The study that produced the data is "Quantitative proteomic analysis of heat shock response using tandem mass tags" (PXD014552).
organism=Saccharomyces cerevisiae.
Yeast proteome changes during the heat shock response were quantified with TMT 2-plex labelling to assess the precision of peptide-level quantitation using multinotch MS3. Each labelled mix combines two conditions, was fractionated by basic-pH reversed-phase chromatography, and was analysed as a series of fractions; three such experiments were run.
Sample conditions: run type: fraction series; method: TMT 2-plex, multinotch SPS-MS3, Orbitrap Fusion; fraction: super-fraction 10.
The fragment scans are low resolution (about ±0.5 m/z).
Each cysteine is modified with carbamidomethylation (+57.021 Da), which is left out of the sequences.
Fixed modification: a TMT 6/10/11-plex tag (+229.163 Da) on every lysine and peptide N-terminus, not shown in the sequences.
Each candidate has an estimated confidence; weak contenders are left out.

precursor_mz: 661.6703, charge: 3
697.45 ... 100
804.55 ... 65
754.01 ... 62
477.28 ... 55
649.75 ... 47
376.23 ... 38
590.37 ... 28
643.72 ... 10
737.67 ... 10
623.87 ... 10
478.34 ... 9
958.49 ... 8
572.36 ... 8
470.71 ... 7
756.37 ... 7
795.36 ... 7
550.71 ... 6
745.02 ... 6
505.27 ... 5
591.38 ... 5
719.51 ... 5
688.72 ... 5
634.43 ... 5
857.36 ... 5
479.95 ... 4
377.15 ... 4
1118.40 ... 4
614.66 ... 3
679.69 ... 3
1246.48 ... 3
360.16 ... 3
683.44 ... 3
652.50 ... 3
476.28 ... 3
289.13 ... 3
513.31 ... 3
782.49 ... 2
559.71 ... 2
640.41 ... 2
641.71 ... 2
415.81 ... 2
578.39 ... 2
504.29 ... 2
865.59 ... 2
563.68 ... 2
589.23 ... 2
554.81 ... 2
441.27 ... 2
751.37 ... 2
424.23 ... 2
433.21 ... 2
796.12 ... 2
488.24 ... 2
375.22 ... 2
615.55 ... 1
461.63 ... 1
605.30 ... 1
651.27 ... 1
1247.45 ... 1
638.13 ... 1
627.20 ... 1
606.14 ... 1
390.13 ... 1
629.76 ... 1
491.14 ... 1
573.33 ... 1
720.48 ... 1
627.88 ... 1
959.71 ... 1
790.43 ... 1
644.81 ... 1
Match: M[+15.9949]SYETTCQFLTK, probability 99%
Monoisotopic mass: 1981.9895 Da | Error: -0.2 ppm | Share of listed intensity explained: 72% | Bonds covered: 8 of 11 | Neutral mass: 1981.989 Da | Stretches of unproven order: M1-E4
Annotated peaks:
| m/z | ion |
|---|---|
| 376.23 | y1 |
| 470.71 | b6-H2O++ |
| 477.28 | y2 |
| 478.34 | y2 iso1 |
| 504.29 | y6-H2O++ |
| 513.31 | y6++ |
| 550.71 | b7-H2O++ |
| 559.71 | b7++ |
| 572.36 | y3-H2O |
| 573.33 | y3-H2O iso1 |
| 590.37 | y3 |
| 591.38 | y3 iso1 |
| 623.87 | b8++ |
| 697.45 | b9++ |
| 719.51 | y4-H2O |
| 720.48 | y4-H2O iso1 |
| 754.01 | b10++ |
| 756.37 | b4 |
| 804.55 | b11++ |
| 857.36 | b5 |
| 958.49 | b6 |
| 1118.40 | b7 |
| 1246.48 | b8 |
| 1247.45 | b8 iso1 |